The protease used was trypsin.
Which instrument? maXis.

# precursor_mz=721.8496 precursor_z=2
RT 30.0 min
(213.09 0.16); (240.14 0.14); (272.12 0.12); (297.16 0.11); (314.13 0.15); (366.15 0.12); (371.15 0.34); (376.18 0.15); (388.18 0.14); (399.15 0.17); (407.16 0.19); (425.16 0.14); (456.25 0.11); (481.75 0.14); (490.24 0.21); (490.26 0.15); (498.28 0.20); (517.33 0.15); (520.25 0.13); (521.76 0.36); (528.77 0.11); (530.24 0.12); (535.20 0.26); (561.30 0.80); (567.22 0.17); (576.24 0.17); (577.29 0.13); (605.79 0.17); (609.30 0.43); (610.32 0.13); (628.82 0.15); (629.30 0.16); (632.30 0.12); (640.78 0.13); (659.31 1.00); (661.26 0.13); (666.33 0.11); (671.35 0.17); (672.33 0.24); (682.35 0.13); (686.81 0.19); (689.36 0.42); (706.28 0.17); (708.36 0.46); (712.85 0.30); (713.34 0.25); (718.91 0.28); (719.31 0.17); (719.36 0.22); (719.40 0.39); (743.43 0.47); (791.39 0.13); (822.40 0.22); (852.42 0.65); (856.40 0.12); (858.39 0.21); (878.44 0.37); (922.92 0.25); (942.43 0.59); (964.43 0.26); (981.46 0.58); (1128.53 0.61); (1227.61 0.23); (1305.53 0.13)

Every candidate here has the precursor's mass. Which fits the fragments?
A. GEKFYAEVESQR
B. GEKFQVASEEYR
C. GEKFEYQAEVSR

GEKFEYQAEVSR, candidate C.

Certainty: high, 99%
Fragment assignments: 297.16 b3-H2O, 490.26 y4, 561.30 y5, 628.82 y10²⁺, 671.35 y6-H2O, 672.33 y6-NH3, 689.36 y6, 712.85 parent-H2O²⁺, 713.34 parent-NH3²⁺, 852.42 y7, 964.43 y8-NH3, 981.46 y8, 1128.53 y9